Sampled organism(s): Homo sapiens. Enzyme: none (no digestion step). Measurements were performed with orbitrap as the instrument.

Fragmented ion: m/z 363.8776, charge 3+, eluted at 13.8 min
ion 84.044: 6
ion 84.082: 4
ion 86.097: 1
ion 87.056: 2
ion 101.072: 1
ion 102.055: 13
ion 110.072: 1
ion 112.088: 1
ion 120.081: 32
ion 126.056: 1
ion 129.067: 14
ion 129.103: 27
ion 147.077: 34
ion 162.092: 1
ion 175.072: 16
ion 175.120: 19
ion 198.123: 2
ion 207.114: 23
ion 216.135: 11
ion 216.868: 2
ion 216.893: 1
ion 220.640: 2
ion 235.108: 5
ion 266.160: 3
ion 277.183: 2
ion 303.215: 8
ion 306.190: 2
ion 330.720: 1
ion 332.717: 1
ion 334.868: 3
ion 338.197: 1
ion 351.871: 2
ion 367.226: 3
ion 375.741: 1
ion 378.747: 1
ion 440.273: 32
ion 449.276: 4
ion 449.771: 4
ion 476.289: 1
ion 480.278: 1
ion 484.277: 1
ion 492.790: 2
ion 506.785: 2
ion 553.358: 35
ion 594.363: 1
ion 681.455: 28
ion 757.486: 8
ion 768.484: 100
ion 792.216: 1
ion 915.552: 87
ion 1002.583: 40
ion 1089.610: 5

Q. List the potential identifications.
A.
  SSFSKIHKR (confidence 99%)

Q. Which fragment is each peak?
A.
ion	m/z
y1	175.120
y2	303.215
y3	440.273
y3^2	220.640
y4	553.358
y4^2	277.183
y5	681.455
y6	768.484
y7	915.552
y8	1002.583
y8^3	334.868
b2	175.072
y5-NH3^2	332.717
y6-H2O^2	375.741
y7-H2O^2	449.276
y7-NH3^2	449.771
y8-H2O^2	492.790
a2	147.077
internal-SK-H2O	198.123
internal-SF-CO	207.114
internal-SK	216.135
internal-SF	235.108
internal-HK	266.160
internal-FSKI	476.289
imm(K-NH3)	84.082
imm(L/I)	86.097
imm(H)	110.072
imm(R-NH3)	112.088
imm(F)	120.081